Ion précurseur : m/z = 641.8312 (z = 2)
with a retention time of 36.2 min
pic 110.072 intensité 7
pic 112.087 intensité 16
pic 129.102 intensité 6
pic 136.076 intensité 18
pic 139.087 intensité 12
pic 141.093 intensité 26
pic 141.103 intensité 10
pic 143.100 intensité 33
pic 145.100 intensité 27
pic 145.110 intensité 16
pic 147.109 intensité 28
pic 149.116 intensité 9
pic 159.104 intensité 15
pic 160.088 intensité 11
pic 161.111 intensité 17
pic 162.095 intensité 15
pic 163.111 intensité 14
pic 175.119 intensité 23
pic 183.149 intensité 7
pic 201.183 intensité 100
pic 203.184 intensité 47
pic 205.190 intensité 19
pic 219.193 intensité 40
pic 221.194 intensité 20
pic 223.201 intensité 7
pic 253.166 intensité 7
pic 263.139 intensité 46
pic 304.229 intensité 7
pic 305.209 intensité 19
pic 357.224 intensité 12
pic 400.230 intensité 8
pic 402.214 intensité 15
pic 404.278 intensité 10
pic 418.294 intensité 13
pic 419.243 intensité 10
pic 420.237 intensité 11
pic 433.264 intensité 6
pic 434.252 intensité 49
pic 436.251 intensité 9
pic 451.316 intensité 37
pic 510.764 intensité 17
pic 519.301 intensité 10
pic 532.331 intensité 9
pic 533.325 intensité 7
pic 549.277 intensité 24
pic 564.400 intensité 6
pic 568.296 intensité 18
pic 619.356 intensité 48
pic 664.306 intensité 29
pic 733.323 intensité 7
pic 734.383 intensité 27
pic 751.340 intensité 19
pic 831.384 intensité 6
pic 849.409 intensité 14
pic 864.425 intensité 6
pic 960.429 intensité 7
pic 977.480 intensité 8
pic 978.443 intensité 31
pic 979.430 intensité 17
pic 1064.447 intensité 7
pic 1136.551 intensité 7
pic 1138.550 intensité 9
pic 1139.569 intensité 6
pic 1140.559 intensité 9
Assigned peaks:
y2: 263.139
y3: 419.243
y4: 532.331
y5: 619.356
y6: 734.383
y7: 849.409
b1: 434.252
b2: 549.277
b3: 664.306
b4: 751.340
b5: 864.425
b6²⁺: 510.764
y3-NH3: 402.214
b4-H2O: 733.323
internal SIR: 357.224
R-NH3 immonium: 112.087
Possible sequences:
1. (+304.21)-EDDSIRPF 99%
Modified residues: an iTRAQ 8-plex tag on the N-terminus
Molecular formula: C49[13C]7H87N14[15N]O19
Matched intensity: 30%
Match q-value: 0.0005
From protein: Epoxide hydrolase 1 (EPHX1, P07099)
Protein positions: 44-51
Specificity: one end was not made by the enzyme
Order not fixed by the main ion series: P7-F8

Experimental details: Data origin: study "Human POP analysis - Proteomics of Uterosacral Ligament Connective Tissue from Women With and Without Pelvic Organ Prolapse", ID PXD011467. Sample origin: Homo sapiens. Protease: trypsin. Note that the instrument was Q Exactive.